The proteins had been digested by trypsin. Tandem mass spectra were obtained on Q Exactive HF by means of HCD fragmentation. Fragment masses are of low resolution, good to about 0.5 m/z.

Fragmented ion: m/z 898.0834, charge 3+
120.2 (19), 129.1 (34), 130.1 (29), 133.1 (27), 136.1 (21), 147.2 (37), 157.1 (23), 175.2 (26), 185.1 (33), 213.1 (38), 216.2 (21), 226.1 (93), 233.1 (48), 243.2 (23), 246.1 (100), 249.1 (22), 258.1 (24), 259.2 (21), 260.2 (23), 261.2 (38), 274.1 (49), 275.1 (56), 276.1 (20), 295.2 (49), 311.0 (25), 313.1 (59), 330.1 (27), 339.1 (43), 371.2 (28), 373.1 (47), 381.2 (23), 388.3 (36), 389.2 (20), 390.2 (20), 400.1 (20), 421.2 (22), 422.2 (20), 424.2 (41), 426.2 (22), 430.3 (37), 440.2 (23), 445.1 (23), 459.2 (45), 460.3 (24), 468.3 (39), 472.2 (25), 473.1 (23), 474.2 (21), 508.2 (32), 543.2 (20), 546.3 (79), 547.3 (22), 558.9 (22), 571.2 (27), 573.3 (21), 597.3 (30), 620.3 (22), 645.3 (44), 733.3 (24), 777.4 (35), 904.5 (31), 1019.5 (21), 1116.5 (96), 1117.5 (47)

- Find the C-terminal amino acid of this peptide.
  K, that is, lysine.

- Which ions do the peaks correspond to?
  147.2  y1
275.1  y3
388.3  y4
459.2  y5
546.3  y6
645.3  y7
904.5  y9
1019.5  y10
1116.5  y11
558.9  y11^2
274.1  b2
421.2  b3
508.2  b4
733.3  b6
258.1  y3-NH3
371.2  y4-NH3
133.1  a1
246.1  a2
547.3  y6+i

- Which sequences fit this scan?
  C(cam)IFSPQIEEPSQC(cam)PDC(cam)VVSALGAK
Chance of being right: 99%
Not ruled out: -

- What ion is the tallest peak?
  It is a2 at m/z 246.1: the first 2 residues (CI), charge 1+, minus CO.

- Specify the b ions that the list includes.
  b2, b3, b4 and b6.

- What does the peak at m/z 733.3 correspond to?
  The identity of the m/z 733.3 peak is b6: the first 6 residues (CIFSPQ), charge 1+.